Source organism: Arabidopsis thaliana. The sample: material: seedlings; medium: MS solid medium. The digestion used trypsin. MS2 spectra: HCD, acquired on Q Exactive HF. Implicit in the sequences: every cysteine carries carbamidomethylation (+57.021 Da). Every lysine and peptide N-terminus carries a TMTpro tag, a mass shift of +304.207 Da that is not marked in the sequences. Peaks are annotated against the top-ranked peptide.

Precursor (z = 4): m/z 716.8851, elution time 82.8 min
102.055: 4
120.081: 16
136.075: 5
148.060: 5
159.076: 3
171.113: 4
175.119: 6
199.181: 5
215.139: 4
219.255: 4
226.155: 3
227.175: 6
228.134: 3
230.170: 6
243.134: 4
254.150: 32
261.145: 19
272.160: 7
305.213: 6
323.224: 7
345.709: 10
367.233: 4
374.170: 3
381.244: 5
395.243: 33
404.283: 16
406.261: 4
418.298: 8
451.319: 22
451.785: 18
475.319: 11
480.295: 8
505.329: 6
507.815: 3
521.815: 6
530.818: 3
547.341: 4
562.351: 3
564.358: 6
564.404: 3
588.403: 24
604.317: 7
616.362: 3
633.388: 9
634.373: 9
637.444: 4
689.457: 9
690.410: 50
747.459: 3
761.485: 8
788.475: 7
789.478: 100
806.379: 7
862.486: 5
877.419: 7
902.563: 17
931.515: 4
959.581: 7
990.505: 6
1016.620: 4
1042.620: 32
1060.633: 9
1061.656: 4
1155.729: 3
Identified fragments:
* 175.119 = y1
* 806.379 = y8
* 877.419 = y9
* 990.505 = y10
* 418.298 = b1
* 547.341 = b2
* 634.373 = b3
* 747.459 = b4
* 862.486 = b5
* 616.362 = b3-H2O
* 102.055 = imm(E)
* 305.213 = whole tag
Peptide candidates:
1. IESIDSLTNLEEIILASDGAMVAR 0.90
Calculated monoisotopic mass: 2863.5173 Da
Precursor mass error: -2.1 ppm
Share of listed intensity explained: 10%
Bond coverage: 9 of 23
Measured neutral mass: 2863.511 Da
Residues the ladder does not order: S6-I14, S17-A23
Looks chimeric with: TVGAGVIGTILE (2+, m/z 717.43): y1 148.060, y2 261.145, b2 505.329, b3 562.351, b4 633.388, b5 690.410, b6 789.478, b7 902.563, b8 959.581, b9 1060.633